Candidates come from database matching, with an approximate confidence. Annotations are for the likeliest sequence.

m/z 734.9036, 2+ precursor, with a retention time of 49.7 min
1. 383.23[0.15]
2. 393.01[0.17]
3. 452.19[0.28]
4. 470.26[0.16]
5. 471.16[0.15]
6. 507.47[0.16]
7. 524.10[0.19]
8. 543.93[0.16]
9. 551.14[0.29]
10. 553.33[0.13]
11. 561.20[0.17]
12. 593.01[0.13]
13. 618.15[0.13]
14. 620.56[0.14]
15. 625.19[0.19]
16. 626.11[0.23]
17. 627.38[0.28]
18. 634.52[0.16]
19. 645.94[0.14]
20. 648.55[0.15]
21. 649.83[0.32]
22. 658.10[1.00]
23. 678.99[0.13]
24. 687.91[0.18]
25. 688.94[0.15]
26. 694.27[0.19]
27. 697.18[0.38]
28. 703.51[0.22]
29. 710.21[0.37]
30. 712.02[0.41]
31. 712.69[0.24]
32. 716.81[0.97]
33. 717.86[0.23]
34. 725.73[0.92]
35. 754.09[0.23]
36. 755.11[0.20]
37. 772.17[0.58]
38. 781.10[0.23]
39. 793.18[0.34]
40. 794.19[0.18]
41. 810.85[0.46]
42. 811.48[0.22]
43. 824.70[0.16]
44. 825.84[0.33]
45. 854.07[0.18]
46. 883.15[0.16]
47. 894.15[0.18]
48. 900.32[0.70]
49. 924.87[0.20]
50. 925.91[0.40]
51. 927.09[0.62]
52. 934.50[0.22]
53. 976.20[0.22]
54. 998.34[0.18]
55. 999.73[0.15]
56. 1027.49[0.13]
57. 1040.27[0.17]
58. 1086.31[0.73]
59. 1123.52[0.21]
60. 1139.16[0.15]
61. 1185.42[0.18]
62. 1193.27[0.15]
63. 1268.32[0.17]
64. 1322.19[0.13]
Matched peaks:
  561.20 y5
  658.10 y6 +P
  772.17 y7 +N
  900.32 y8 +Q
  1086.31 y10 +SV
  1185.42 y11 +V
  649.83 y12²⁺ +I
  697.18 b7
  452.19 b5-H2O
  551.14 b6-H2O
  793.18 b8-H2O
  725.73 p-H2O²⁺
  794.19 b8-H2O isotope
Candidates:
  VAIVSVQNPN[Deamidated]GLEK	90%
Modifications: deamidation on N10
Elemental formula: C64H109N17O22
Theoretical neutral mass: 1467.7933 Da
Backbone bonds with an ion: 7 of 13
Order taken from the database: V1-A2, S5-V6, N10-K14

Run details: The peptides result from digestion with trypsin. Acquisition details: instrument Orbitrap Fusion Lumos, fragmentation CID. Fragment tolerance: 0.5 m/z.